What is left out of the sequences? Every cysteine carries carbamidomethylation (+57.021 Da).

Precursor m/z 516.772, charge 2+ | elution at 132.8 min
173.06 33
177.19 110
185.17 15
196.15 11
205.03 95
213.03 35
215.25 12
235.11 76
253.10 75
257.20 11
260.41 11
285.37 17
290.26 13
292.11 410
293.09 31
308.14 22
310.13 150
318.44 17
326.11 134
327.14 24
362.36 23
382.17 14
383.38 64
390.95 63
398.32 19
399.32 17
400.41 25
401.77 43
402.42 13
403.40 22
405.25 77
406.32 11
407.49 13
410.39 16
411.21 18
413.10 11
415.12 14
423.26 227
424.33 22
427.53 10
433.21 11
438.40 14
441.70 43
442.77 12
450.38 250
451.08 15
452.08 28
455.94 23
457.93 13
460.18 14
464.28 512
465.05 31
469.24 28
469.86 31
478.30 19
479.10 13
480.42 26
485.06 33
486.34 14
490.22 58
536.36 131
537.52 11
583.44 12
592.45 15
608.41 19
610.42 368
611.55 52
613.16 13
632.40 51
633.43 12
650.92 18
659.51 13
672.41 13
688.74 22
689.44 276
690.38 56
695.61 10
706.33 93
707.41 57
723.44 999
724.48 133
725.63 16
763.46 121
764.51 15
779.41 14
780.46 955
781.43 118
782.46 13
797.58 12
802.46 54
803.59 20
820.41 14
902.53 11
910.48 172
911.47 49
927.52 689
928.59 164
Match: DPLGNLIGFS
Confidence: 99%
Modifications: none; Chemical formula: C47H73N11O15; Monoisotopic mass: 1031.5288 Da; Intensity explained: 67%; Protein: ATP-dependent 6-phosphofructokinase (pfk1, O42938); Protein positions: 137-146; Species: Schizosaccharomyces pombe; Precursor neutral mass: 1031.529 Da; Order not fixed by the main ion series: D1-P2
Annotation: 213.03: b2, 235.11: y2-H2O, 253.10: y2, 308.14: b3-H2O, 310.13: y3, 326.11: b3, 383.38: b4, 405.25: y4-H2O, 406.32: y4-H2O 13C, 423.26: y4, 424.33: y4 13C, 469.24: a5, 536.36: y5, 537.52: y5 13C, 610.42: b6, 611.55: b6 13C, 632.40: y6-H2O, 633.43: y6-H2O 13C, 689.44: y7-H2O, 706.33: b7-NH3, 723.44: b7, 724.48: b7 13C, 763.46: b8-NH3, 764.51: b8-NH3 13C, 780.46: b8, 781.43: b8 13C, 802.46: y8-H2O, 803.59: y8-H2O 13C, 910.48: b9-NH3, 911.47: b9-NH3 13C, 927.52: b9, 928.59: b9 13C

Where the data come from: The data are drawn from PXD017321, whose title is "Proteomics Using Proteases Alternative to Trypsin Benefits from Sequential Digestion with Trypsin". Sample organism: Schizosaccharomyces pombe OY26. Conditions of this sample: strain: oy26; material: whole cell lysate; extract: in-gel digest with AspN. enzyme=Asp-N. Instrument and fragmentation method: LTQ Orbitrap Elite, CID. Low-resolution MS/MS; allow 0.5 m/z on fragment masses.